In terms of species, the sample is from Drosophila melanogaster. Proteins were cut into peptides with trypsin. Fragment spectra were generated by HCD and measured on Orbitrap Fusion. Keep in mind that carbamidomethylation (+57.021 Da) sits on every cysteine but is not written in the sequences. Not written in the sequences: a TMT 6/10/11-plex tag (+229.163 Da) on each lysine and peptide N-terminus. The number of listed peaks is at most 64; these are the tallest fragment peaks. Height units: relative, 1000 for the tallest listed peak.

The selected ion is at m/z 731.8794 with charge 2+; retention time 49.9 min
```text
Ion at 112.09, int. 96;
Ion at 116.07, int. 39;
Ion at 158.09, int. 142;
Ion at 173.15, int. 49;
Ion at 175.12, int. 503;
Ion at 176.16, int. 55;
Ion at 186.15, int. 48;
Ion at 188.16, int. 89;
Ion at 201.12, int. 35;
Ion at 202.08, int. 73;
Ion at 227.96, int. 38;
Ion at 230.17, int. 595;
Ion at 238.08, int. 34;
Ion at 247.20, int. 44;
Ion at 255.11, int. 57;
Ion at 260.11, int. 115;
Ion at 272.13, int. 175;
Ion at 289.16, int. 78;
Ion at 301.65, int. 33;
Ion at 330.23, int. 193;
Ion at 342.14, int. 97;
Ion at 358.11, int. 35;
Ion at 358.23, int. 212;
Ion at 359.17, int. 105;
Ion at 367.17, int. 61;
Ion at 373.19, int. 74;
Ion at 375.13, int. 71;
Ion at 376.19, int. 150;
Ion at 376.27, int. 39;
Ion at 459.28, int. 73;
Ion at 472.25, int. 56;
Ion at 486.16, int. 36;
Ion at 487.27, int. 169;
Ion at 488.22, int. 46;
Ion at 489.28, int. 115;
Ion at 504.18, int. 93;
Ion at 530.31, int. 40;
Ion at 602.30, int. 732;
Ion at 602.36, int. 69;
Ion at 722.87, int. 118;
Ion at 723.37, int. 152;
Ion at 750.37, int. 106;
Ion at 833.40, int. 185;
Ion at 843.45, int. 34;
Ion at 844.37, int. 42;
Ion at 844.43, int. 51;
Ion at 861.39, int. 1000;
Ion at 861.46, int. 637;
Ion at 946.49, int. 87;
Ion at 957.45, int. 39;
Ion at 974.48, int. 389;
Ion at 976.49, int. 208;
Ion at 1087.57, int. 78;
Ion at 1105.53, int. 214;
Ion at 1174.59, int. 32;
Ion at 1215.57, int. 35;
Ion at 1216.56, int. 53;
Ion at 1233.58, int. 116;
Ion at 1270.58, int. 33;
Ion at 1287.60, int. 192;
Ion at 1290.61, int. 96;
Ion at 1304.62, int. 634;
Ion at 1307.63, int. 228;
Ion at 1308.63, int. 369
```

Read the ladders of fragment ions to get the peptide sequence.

The neutral mass is 1461.744 Da for the 2+ precursor at m/z 731.8794.

For the y series, read from the C-terminus and start from water plus a proton (19.018):
y1 175.12: +156.10 = R
y2 289.16: +114.04 = N
y3 376.19: +87.03 = S
y4 489.28: +113.09 = L/I
y5 602.36: +113.08 = L/I
y7 861.46: +259.10 = a gap that could be C(+57.02) + V, or M + Q
y8 976.49: +115.03 = D
y9 1105.53: +129.04 = E
End of the y ladder to MH+: 357.22 = Q with the terminal +229.16

The b ions, taken from the N-terminus, build up from a proton (1.007):
b1 358.23: +357.22 = Q with the terminal +229.16
b2 487.27: +129.04 = E
b3 602.30: +115.03 = D
b5 861.39: +259.09 = a gap that could be C(+57.02) + V, or M + Q
b6 974.48: +113.09 = L/I
b7 1087.57: +113.09 = L/I
b8 1174.59: +87.02 = S
From the final b ion to the whole peptide (MH+ minus water): 270.15 = a gap that could be N + R

That gives QED<gap 259.09>LLSNR; these steps do not settle the rest. Each L may be isoleucine.

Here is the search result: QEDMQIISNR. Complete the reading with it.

MQ accounts for the 259.09 gap (calc. 259.099).
Calculated mass 1461.745 Da; observed 1461.744 Da.

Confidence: 99%
Annotated peaks: 112.09 (immonium R-NH3) | 158.09 (y1-NH3) | 175.12 (y1) | 201.12 (int. IS) | 202.08 (int. SN) | 230.17 (intact tag) | 260.11 (int. MQ) | 272.13 (y2-NH3) | 289.16 (y2) | 330.23 (a1) | 358.23 (b1) | 359.17 (y3-NH3) | 373.19 (int. MQI) | 375.13 (int. DMQ) | 376.19 (y3) | 459.28 (a2) | 472.25 (y4-NH3) | 487.27 (b2) | 488.22 (int. DMQI) | 489.28 (y4) | 504.18 (int. EDMQ) | 602.30 (b3) | 602.36 (y5) | 722.87 (precursor-H2O++) | 723.37 (precursor-NH3++) | 833.40 (a5) | 843.45 (y7-H2O) | 844.37 (b5-NH3) | 844.43 (y7-NH3) | 861.39 (b5) | 861.46 (y7) | 946.49 (a6) | 957.45 (b6-NH3) | 974.48 (b6) | 976.49 (y8) | 1087.57 (b7) | 1105.53 (y9) | 1174.59 (b8)